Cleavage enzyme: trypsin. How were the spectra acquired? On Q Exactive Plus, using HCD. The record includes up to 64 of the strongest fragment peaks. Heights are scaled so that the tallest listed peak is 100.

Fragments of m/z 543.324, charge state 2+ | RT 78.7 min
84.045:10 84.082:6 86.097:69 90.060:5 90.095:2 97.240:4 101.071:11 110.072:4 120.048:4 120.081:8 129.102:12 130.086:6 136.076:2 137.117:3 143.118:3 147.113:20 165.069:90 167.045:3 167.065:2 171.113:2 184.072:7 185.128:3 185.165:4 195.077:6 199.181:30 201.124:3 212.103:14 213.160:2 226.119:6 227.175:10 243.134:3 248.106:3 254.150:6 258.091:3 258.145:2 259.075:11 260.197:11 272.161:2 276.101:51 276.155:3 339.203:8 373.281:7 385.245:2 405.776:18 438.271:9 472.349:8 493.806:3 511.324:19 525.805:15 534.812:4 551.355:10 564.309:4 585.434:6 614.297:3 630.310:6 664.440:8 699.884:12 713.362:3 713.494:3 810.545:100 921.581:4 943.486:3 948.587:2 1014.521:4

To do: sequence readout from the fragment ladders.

Precursor (2+) at m/z 543.324: neutral mass 1084.633 Da.

The y series is read from the C-terminus and starts from water plus a proton (19.018):
y1 147.113: +128.095 = K
y2 260.197: +113.084 = L/I
y3 373.281: +113.084 = L/I
y4 472.349: +99.068 = V
y5 585.434: +113.085 = L/I
y6 713.494: +128.060 = Q
y7 810.545: +97.051 = P
Gap from the last y ion to MH+: 275.10 = possibly M(+15.99) + Q (order not shown)

b ladder, read from the N-terminal end, beginning with a proton (1.007):
b2 276.101: +275.094 = possibly M(+15.99) + Q (order not shown)
b 614.297: +338.196 = an open gap
b 713.362: +99.065 = V
(MH+ - H2O) less the final b ion: 354.27 = an open gap

What the steps support is [gap 275.094]PQLVLLK; they leave the rest open. L stands for leucine or isoleucine, which have the same mass.

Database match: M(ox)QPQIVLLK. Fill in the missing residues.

M(ox)Q weighs 275.094, for the gap of 275.094.
Whole peptide: calculated 1084.631 Da, measured 1084.633.

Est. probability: 0.99
Annotation:
y1	147.113
y2	260.197
y3	373.281
y4	472.349
y5	585.434
y6	713.494
y7	810.545
y7²⁺	405.776
b2	276.101
b5	614.297
b6	713.362
y1-H2O	129.102
y1-NH3	130.086
y8-NH3	921.581
b2-CH4SO	212.103
b2-H2O	258.091
b2-NH3	259.075
a1	120.048
a2	248.106
precursor-CH4SO²⁺	511.324
precursor-NH3²⁺	534.812
internal-IV-CO	185.165
internal-LL-CO	199.181
internal-IV	213.160
internal-QP	226.119
internal-LL	227.175
internal-PQI	339.203
internal-PQIV	438.271
internal-PQIVL	551.355
internal-PQIVLL	664.440
immonium Q-NH3	84.045
immonium K-NH3	84.082
immonium L/I	86.097
immonium Q	101.071